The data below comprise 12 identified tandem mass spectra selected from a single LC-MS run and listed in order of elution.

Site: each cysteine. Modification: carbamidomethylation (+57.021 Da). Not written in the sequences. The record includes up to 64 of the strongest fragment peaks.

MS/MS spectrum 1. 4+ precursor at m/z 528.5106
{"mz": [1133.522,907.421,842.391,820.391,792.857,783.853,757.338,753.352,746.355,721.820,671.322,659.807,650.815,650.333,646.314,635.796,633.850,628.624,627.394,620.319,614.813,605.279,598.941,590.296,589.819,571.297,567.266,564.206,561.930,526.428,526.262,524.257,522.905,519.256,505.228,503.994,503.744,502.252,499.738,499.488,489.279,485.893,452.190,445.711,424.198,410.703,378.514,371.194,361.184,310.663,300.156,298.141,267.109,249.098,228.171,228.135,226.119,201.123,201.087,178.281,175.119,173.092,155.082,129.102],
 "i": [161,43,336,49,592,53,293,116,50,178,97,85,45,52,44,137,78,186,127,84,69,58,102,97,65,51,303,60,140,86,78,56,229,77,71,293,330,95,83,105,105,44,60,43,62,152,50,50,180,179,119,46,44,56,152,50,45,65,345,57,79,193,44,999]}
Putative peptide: VKAEVAAGDHPTDAEMKGER
Confidence in the match: almost certain
Other contenders: none in contention
Calculated mass: 2110.0113 Da | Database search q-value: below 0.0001 | Taxon: Mus musculus
Explained peaks: 175.119 y(1) | 361.184 y(3) | 489.279 y(4) | 620.319 y(5) | 310.663 y(5)^2+ | 820.391 y(7) | 410.703 y(7)^2+ | 1133.522 y(10) | 567.266 y(10)^2+ | 378.514 y(10)^3+ | 635.796 y(11)^2+ | 424.198 y(11)^3+ | 721.820 y(13)^2+ | 757.338 y(14)^2+ | 505.228 y(14)^3+ | 792.857 y(15)^2+ | 842.391 y(16)^2+ | 561.930 y(16)^3+ | 628.624 y(18)^3+ | 671.322 y(19)^3+ | 503.744 y(19)^4+ | 228.171 b(2) | 646.314 b(13)^2+ | 746.355 b(15)^2+ | 783.853 y(15)-H2O^2+ | 524.257 parent-NH3^4+ | 173.092 AE-CO internal | 201.087 AE internal | 300.156 AEV internal | 371.194 AEVA internal | 503.994 y(19)^4+ isotope

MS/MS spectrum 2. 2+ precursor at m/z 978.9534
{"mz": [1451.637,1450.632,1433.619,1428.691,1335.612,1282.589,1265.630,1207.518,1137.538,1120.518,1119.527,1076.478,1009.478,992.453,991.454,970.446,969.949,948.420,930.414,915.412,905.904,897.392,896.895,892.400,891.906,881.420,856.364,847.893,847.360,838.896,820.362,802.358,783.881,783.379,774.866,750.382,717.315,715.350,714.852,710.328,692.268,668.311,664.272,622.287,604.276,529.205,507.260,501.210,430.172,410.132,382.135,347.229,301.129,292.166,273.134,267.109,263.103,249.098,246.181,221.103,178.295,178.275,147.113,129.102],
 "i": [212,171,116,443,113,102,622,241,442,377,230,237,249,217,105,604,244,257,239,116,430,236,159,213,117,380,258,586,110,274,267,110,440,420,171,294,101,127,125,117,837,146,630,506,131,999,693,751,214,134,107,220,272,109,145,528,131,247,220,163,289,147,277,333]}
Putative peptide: FDEHYKQQMKDCTVK
Confidence in the match: almost certain
Other contenders: none in contention
Calculated mass: 1955.8870 Da | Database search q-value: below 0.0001 | Taxon: Mus musculus
Explained peaks: 147.113 y(1) | 246.181 y(2) | 347.229 y(3) | 507.260 y(4) | 622.287 y(5) | 750.382 y(6) | 881.420 y(7) | 1009.478 y(8) | 1137.538 y(9) | 1265.630 y(10) | 1428.691 y(11) | 714.852 y(11)^2+ | 783.379 y(12)^2+ | 263.103 b(2) | 529.205 b(4) | 692.268 b(5) | 820.362 b(6) | 948.420 b(7) | 1076.478 b(8) | 1207.518 b(9) | 1335.612 b(10) | 668.311 b(10)^2+ | 1450.632 b(11) | 856.364 b(13)^2+ | 905.904 b(14)^2+ | 129.102 y(1)-H2O | 604.276 y(5)-H2O | 992.453 y(8)-NH3 | 1119.527 y(9)-H2O | 1120.518 y(9)-NH3 | 774.866 y(12)-NH3^2+ | 838.896 y(13)-H2O^2+ | 802.358 b(6)-H2O | 930.414 b(7)-H2O | 1433.619 b(11)-NH3 | 717.315 b(11)-NH3^2+ | 847.360 b(13)-H2O^2+ | 896.895 b(14)-H2O^2+ | 897.392 b(14)-NH3^2+ | 501.210 a(4) | 664.272 a(5) | 969.949 parent-H2O^2+ | 249.098 EH-H2O internal | 267.109 EH internal | 273.134 HY-CO internal | 292.166 YK internal | 301.129 HY internal | 382.135 DEH internal | 430.172 EHY internal | 715.350 y(11)^2+ isotope | 783.881 y(12)^2+ isotope | 1451.637 b(11) isotope

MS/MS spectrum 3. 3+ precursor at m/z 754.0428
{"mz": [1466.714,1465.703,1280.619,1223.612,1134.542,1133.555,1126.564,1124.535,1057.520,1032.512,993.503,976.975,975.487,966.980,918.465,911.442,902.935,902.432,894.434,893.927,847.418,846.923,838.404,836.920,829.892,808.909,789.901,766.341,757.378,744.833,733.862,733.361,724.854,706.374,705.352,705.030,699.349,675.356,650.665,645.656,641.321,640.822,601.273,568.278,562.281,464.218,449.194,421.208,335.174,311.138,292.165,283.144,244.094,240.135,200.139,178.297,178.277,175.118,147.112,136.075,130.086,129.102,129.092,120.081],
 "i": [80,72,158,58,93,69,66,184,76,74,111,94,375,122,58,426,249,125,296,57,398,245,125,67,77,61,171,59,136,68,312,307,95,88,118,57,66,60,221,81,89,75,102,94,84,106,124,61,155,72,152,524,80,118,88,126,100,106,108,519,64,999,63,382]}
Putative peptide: FYKENLGQGVMVHRHEGMK
Confidence in the match: almost certain
Other contenders: none in contention
Calculated mass: 2259.1041 Da | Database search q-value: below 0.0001 | Taxon: Mus musculus
Explained peaks: 147.112 y(1) | 335.174 y(3) | 464.218 y(4) | 601.273 y(5) | 757.378 y(6) | 894.434 y(7) | 993.503 y(8) | 1124.535 y(9) | 1223.612 y(10) | 1280.619 y(11) | 640.822 y(11)^2+ | 1465.703 y(13) | 733.361 y(13)^2+ | 789.901 y(14)^2+ | 846.923 y(15)^2+ | 911.442 y(16)^2+ | 975.487 y(17)^2+ | 650.665 y(17)^3+ | 311.138 b(2) | 568.278 b(4) | 1057.520 b(18)^2+ | 129.102 y(1)-H2O | 130.086 y(1)-NH3 | 724.854 y(13)-NH3^2+ | 838.404 y(15)-NH3^2+ | 902.432 y(16)-H2O^2+ | 902.935 y(16)-NH3^2+ | 966.980 y(17)-NH3^2+ | 283.144 a(2) | 244.094 EN internal | 292.165 YK internal | 421.208 YKE internal | 120.081 imm(F) | 136.075 imm(Y) | 641.321 y(11)^2+ isotope | 733.862 y(13)^2+ isotope | 847.418 y(15)^2+ isotope | 1466.714 y(13) isotope

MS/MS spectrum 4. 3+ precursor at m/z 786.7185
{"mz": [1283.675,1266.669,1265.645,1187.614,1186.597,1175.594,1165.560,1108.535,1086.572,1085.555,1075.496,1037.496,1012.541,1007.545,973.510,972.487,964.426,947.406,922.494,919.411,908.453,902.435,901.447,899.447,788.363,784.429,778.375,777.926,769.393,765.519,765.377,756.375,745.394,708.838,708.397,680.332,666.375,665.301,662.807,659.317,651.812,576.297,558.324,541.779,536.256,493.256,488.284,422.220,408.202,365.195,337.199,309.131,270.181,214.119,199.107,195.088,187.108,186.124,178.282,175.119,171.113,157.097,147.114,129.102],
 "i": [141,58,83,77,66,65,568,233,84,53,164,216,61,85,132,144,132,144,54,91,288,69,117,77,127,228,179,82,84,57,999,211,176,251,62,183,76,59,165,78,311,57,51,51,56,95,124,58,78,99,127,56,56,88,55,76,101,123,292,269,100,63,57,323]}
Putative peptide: CLDRDESAKPTLALEYTYGR
Confidence in the match: highly likely
Other contenders: none in contention
Calculated mass: 2357.1322 Da | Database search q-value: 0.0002 | Taxon: Mus musculus
Explained peaks: 175.119 y(1) | 659.317 y(5) | 788.363 y(6) | 901.447 y(7) | 972.487 y(8) | 1085.555 y(9) | 1186.597 y(10) | 1283.675 y(11) | 947.406 b(8) | 1075.496 b(9) | 1265.645 y(11)-H2O | 1266.669 y(11)-NH3

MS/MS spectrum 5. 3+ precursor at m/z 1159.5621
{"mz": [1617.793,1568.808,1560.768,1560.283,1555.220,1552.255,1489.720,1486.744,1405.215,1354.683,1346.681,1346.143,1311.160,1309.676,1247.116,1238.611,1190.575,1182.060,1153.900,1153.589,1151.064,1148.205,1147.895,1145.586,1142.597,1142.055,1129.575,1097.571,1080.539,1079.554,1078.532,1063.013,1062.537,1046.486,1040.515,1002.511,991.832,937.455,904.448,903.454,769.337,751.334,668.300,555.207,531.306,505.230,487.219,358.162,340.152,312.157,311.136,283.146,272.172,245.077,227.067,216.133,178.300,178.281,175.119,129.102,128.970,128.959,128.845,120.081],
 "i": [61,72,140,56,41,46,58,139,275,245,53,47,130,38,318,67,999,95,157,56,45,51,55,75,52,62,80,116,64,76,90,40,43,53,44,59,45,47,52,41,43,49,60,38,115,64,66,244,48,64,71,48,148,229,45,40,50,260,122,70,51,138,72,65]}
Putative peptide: EDIFYTSKLPCTCHRPELVQPCLEQSLR
Confidence in the match: highly likely
Other contenders: none in contention
Calculated mass: 3475.6687 Da | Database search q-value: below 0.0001 | Taxon: Mus musculus
Explained peaks: 175.119 y(1) | 1002.511 y(8) | 1568.808 y(13) | 1142.055 y(18)^2+ | 1190.575 y(19)^2+ | 1247.116 y(20)^2+ | 1311.160 y(21)^2+ | 1354.683 y(22)^2+ | 1405.215 y(23)^2+ | 1486.744 y(24)^2+ | 1560.283 y(25)^2+ | 1040.515 y(25)^3+ | 245.077 b(2) | 358.162 b(3) | 505.230 b(4) | 668.300 b(5) | 769.337 b(6) | 1097.571 b(9) | 1182.060 y(19)-NH3^2+ | 1238.611 y(20)-NH3^2+ | 1346.143 y(22)-NH3^2+ | 227.067 b(2)-H2O | 340.152 b(3)-H2O | 487.219 b(4)-H2O | 751.334 b(6)-H2O | 1079.554 b(9)-H2O | 1080.539 b(9)-NH3 | 1153.900 parent-NH3^3+ | 216.133 SK internal | 120.081 imm(F)

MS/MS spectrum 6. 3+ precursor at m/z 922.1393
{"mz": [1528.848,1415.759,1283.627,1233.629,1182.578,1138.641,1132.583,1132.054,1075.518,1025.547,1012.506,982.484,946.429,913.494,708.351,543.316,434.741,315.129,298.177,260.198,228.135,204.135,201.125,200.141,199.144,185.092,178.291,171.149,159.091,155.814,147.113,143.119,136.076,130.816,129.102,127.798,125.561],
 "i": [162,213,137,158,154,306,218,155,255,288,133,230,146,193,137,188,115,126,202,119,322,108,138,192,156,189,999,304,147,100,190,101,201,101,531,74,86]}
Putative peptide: VVTTTLWGEDADKFDGSRQPVMAIK
Confidence in the match: highly likely
Other contenders: none in contention
Calculated mass: 2763.3902 Da | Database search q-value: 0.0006 | Taxon: Mus musculus
Explained peaks: 147.113 y(1) | 260.198 y(2) | 982.484 y(18)^2+ | 1075.518 y(19)^2+ | 1132.054 y(20)^2+ | 1182.578 y(21)^2+ | 1283.627 y(23)^2+ | 199.144 b(2) | 129.102 y(1)-H2O | 171.149 a(2) | 159.091 imm(W)

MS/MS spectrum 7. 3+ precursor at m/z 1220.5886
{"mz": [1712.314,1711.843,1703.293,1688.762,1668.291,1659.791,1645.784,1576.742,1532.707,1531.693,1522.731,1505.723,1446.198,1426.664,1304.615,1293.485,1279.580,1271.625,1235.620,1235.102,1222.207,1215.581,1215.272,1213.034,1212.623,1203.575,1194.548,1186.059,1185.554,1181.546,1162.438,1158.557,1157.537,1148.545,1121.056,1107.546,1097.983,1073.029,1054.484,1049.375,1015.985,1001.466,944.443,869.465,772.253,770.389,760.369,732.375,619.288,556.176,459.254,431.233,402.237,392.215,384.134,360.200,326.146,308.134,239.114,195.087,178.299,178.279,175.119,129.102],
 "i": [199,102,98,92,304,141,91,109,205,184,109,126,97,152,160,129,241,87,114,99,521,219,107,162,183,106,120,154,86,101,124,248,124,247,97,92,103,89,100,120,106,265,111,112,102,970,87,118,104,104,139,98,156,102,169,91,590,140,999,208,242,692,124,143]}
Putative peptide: THSPQTSAMLFTVDNEAGKITCLCQVPQNAANR
Confidence in the match: highly likely
Other contenders: none in contention
Calculated mass: 3658.7290 Da | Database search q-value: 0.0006 | Taxon: Mus musculus
Explained peaks: 175.119 y(1) | 360.200 y(3) | 431.233 y(4) | 770.389 y(7) | 869.465 y(8) | 1157.537 y(10) | 1531.693 y(13) | 239.114 b(2) | 326.146 b(3) | 1054.484 b(10) | 944.443 b(18)^2+ | 308.134 b(3)-H2O | 1532.707 y(13) isotope

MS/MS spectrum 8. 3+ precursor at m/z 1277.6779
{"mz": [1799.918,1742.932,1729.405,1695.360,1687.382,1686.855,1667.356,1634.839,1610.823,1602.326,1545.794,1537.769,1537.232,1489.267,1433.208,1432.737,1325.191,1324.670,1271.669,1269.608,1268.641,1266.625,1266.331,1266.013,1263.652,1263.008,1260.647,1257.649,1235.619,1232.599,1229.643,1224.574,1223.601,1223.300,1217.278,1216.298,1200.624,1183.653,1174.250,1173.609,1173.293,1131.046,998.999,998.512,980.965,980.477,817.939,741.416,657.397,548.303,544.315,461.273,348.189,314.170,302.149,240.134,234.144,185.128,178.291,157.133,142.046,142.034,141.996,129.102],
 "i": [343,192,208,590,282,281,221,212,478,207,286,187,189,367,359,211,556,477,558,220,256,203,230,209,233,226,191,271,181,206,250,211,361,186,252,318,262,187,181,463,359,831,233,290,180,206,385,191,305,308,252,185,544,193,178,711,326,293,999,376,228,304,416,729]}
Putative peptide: ALEKGLEILTDMSRPVQLSDRETLLNSATTSLNSK
Confidence in the match: highly likely
Other contenders: none in contention
Calculated mass: 3830.0095 Da | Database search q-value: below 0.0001 | Taxon: Mus musculus
Explained peaks: 234.144 y(2) | 348.189 y(3) | 461.273 y(4) | 548.303 y(5) | 1634.839 y(15) | 817.939 y(15)^2+ | 1324.670 y(24)^2+ | 1432.737 y(26)^2+ | 1489.267 y(27)^2+ | 1545.794 y(28)^2+ | 1695.360 y(31)^2+ | 1173.293 y(32)^3+ | 1216.298 y(33)^3+ | 185.128 b(2) | 314.170 b(3) | 741.416 b(7) | 1183.653 b(11) | 129.102 y(1)-H2O | 1686.855 y(31)-NH3^2+ | 157.133 a(2) | 1271.669 parent-H2O^3+

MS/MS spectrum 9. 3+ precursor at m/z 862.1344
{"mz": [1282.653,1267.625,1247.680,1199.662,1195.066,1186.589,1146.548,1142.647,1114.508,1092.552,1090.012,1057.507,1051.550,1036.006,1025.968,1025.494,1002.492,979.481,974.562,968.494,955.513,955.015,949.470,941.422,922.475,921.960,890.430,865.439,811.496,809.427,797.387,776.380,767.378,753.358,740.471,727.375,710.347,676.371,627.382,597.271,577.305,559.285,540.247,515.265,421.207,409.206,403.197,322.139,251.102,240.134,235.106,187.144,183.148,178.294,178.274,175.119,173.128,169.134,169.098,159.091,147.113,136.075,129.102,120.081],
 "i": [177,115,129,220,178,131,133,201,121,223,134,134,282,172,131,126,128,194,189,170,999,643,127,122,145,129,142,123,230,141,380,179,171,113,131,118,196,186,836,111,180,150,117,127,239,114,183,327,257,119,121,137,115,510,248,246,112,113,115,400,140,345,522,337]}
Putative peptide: SYAVVGVPPDVMGIGPAYAIPAALQK
Confidence in the match: highly likely
Other contenders: none in contention
Calculated mass: 2583.3771 Da | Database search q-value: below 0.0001
Explained peaks: 147.113 y(1) | 627.382 y(6) | 740.471 y(7) | 811.496 y(8) | 974.562 y(9) | 1142.647 y(11) | 1199.662 y(12) | 955.015 y(19)^2+ | 251.102 b(2) | 322.139 b(3) | 421.207 b(4) | 577.305 b(6) | 676.371 b(7) | 129.102 y(1)-H2O | 403.197 b(4)-H2O | 559.285 b(6)-H2O | 240.134 PAA internal | 409.206 VPPD internal | 540.247 PPDVM internal | 597.271 PPDVMG internal | 136.075 imm(Y) | 955.513 y(19)^2+ isotope

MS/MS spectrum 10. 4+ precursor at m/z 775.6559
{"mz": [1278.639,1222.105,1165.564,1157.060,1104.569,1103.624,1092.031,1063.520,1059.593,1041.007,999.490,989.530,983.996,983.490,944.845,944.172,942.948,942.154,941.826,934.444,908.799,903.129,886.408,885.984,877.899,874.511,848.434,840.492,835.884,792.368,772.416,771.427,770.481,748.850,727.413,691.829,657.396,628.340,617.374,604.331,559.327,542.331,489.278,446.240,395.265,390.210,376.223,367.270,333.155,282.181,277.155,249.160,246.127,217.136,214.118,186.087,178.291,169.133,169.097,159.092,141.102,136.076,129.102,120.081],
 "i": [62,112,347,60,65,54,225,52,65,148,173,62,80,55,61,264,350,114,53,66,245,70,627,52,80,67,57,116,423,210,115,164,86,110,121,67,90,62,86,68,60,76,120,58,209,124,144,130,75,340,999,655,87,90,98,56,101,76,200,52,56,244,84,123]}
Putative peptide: IYVPALIFGQLLTSSNYDDDEKKVTGGR
Confidence in the match: almost certain
Other contenders: none in contention
Calculated mass: 3098.5924 Da | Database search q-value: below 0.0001 | Taxon: Mus musculus
Explained peaks: 390.210 y(4) | 489.278 y(5) | 617.374 y(6) | 249.160 y(7)^3+ | 874.511 y(8) | 989.530 y(9) | 1104.569 y(10) | 691.829 y(12)^2+ | 748.850 y(13)^2+ | 792.368 y(14)^2+ | 835.884 y(15)^2+ | 886.408 y(16)^2+ | 942.948 y(17)^2+ | 999.490 y(18)^2+ | 1063.520 y(19)^2+ | 1092.031 y(20)^2+ | 1165.564 y(21)^2+ | 1222.105 y(22)^2+ | 1278.639 y(23)^2+ | 908.799 y(25)^3+ | 941.826 y(26)^3+ | 277.155 b(2) | 376.223 b(3) | 657.396 b(6) | 770.481 b(7) | 877.899 y(16)-NH3^2+ | 934.444 y(17)-NH3^2+ | 1157.060 y(21)-NH3^2+ | 141.102 PA-CO internal | 169.097 PA internal | 186.087 GQ internal | 282.181 PAL internal | 333.155 FGQ internal | 395.265 PALI internal | 446.240 IFGQ internal | 542.331 PALIF internal | 120.081 imm(F) | 136.076 imm(Y) | 942.154 y(26)^3+ isotope

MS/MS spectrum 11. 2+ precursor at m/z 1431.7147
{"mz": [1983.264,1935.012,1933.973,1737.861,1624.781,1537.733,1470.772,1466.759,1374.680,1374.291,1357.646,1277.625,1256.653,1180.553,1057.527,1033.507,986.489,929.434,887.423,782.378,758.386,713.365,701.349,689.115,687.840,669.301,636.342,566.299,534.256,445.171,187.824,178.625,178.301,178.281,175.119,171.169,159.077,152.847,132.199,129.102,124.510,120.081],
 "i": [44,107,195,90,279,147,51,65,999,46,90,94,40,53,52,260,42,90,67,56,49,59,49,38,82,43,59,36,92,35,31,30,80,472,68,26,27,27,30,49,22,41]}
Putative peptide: FFTGFLDTPVISYPPFPGNEANYLR
Confidence in the match: highly likely
Other contenders: none in contention
Calculated mass: 2861.4065 Da | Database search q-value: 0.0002 | Taxon: Mus musculus
Explained peaks: 175.119 y(1) | 636.342 y(5) | 1033.507 y(9) | 1277.625 y(11) | 1374.680 y(12) | 687.840 y(12)^2+ | 1537.733 y(13) | 1624.781 y(14) | 1737.861 y(15) | 1933.973 y(17) | 713.365 b(6) | 929.434 b(8) | 1357.646 y(12)-NH3 | 159.077 TG internal | 120.081 imm(F)

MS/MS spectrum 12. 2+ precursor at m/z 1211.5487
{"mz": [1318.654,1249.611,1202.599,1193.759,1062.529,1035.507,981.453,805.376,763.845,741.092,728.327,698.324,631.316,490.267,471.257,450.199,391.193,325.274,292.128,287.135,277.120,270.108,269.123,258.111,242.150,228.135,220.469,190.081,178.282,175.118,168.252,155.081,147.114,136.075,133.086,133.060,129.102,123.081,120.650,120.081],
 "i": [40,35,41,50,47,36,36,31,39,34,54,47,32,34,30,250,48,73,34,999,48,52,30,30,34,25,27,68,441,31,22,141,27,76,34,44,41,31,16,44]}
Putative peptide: AYGVVSMCIGTGMGAAAVFEYPGN
Confidence in the match: highly likely
Other contenders: none in contention
Calculated mass: 2421.0803 Da | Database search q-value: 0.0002
Explained peaks: 133.060 y(1) | 190.081 y(2) | 287.135 y(3) | 450.199 y(4) | 292.128 b(3) | 391.193 b(4) | 490.267 b(5) | 981.453 b(9) | 269.123 y(3)-H2O | 270.108 y(3)-NH3 | 155.081 PG internal | 242.150 AAV internal | 277.120 FE internal | 120.081 imm(F) | 136.075 imm(Y)

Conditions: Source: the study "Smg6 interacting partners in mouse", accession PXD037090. The origin of the sample is Mus musculus. The study asks how the NMD endonuclease SMG6 acts in male germ cells and whether it links to the chromatoid body and the piRNA pathway. Testis lysates from adult mice were immunoprecipitated with anti-SMG6, anti-SMG7 or rabbit IgG control, and the bound proteins were identified by mass spectrometry. Sample details: material: chromatoid body from testis; genotype: Smg6 germ-cell conditional knockout (Ngn3-Cre); extract: DDX4 immunoprecipitation (chromatoid body isolation). The proteins had been digested by trypsin. Tandem mass spectra were obtained on LTQ Orbitrap Elite by means of HCD fragmentation.